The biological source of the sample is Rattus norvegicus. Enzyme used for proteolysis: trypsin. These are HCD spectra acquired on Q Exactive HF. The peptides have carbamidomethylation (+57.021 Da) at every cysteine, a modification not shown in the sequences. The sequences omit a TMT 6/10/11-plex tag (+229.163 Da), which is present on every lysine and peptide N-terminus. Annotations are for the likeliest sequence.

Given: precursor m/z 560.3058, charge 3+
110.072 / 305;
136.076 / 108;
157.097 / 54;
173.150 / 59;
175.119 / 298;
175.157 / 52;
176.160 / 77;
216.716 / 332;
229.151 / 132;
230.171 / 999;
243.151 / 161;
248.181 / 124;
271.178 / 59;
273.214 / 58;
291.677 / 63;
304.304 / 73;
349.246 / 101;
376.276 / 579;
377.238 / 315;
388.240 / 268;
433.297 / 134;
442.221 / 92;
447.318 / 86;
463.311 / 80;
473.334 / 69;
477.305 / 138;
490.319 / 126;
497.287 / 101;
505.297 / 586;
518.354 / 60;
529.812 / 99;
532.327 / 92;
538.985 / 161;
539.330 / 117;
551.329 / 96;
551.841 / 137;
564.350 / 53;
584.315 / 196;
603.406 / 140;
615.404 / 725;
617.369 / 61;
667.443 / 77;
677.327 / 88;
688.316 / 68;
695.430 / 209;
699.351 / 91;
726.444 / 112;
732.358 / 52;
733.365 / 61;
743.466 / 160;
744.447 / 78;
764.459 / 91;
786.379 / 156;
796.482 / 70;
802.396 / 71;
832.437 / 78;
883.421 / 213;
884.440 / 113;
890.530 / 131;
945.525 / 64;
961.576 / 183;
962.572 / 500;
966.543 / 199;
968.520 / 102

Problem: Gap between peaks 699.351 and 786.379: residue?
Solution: The residue mass of serine (S) is 87.032, which matches the gap of 87.028.

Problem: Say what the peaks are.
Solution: y1 +R at 175.119, y4 +PQP at 497.287, y5 +S at 584.315, y6 +D at 699.351, y7 +S at 786.379, y8 +P at 883.421, y8²⁺ at 442.221, b2 +GT at 388.240, b5 +PPL at 695.430, b6 +T at 796.482, whole tag at 230.171

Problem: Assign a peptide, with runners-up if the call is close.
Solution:
- GTPPLTPSDSPQPR [99%]

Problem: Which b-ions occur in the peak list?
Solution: b2, b5 and b6.

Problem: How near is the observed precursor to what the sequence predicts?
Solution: theoretical_mz=560.3036; error=+4.0 ppm.

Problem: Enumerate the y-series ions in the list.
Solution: y1, y4, y5, y6, y7 and y8.

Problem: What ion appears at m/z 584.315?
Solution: m/z 584.315, ion y5, the last 5 residues (SPQPR), charge 1+.